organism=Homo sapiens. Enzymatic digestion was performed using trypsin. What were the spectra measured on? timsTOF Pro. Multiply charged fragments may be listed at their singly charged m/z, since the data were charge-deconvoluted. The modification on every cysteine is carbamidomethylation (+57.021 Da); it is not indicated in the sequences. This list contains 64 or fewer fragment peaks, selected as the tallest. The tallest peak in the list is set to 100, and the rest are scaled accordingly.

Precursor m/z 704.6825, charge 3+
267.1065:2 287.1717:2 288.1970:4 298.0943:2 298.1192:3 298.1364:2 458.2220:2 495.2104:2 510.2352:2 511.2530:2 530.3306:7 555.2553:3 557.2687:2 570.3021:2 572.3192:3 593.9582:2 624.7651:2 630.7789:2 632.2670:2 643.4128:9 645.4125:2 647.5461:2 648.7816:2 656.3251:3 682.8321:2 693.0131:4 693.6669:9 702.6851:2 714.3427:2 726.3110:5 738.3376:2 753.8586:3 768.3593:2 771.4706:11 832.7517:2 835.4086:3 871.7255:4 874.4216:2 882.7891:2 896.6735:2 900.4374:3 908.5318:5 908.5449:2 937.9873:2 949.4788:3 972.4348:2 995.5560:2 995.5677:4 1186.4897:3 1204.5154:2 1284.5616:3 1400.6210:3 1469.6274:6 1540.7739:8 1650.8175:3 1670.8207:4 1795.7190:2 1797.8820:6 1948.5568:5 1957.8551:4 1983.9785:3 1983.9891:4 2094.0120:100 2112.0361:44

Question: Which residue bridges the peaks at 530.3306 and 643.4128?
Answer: The spacing of 113.0822 matches leucine or isoleucine (L/I), whose residue mass is 113.0841.

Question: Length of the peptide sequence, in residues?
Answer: Its length is 17 residues.

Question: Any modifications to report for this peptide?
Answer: Negative.

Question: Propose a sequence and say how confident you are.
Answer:
* QSVQEHCTFSHQLLELR (99%)

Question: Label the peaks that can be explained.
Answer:
a3: 287.1717
b3-NH3: 298.1364
y4: 530.3306
y5: 643.4128
b12-H2O++: 726.3110
y6: 771.4706
y13++: 835.4086
y7: 908.5318
y8: 995.5677
b10-H2O: 1186.4897
b10: 1204.5154
b12: 1469.6274
y12: 1540.7739
y14: 1797.8820
y16: 1983.9785
parent: 2112.0361

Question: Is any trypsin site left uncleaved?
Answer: It has none.

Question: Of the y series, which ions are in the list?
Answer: y4, y5, y6, y7, y8, y12, y13, y14 and y16.

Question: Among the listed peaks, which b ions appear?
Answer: b10 and b12.

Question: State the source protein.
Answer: Nesprin-3 (SYNE3, Q6ZMZ3), residues 645 to 661.